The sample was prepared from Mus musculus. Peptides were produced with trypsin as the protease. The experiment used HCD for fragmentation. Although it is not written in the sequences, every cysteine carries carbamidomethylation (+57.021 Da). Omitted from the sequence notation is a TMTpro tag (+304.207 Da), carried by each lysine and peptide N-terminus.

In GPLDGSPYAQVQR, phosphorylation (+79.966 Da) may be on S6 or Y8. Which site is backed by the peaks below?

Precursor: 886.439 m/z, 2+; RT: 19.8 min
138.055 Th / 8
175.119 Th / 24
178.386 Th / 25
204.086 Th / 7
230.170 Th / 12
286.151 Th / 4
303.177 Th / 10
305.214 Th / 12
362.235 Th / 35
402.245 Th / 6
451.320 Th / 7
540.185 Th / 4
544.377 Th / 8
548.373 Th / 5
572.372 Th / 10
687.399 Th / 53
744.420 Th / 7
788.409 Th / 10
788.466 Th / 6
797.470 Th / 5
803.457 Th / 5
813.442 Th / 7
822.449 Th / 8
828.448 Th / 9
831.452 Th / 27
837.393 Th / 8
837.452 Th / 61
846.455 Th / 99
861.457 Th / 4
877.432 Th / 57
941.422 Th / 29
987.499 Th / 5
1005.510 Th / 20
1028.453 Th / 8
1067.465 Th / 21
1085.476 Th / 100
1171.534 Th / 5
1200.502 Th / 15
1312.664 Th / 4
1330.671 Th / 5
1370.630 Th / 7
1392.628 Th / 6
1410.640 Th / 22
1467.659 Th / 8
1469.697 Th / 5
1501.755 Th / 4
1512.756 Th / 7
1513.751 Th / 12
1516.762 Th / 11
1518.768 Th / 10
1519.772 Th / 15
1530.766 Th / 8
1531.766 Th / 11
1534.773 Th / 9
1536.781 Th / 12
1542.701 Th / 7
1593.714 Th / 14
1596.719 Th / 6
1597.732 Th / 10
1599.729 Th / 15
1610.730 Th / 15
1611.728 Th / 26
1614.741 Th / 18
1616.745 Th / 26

Y8 carries the modification: GPLDGSPY[Phospho]AQVQR. Y8 accounts for b6 at 831.452 and y7 at 941.422, which S6 cannot do.

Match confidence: firm
Ions assigned: 175.12 y1, 286.15 y2-NH3, 303.18 y2, 305.21 tag ion, 362.24 b1, 402.25 y3, 540.19 int(PY[Phospho]AQ), 544.38 a3, 572.37 b3, 687.40 b4, 744.42 b5, 803.46 a6, 813.44 b6-H2O, 831.45 b6, 837.45 precursor-H3PO4++, 877.43 precursor-H2O++, 941.42 y7, 1028.45 y8, 1067.47 y9-H2O, 1085.48 y9, 1171.53 b8, 1200.50 y10, 1370.63 b10, 1392.63 y12-H2O, 1410.64 y12, 1469.70 b11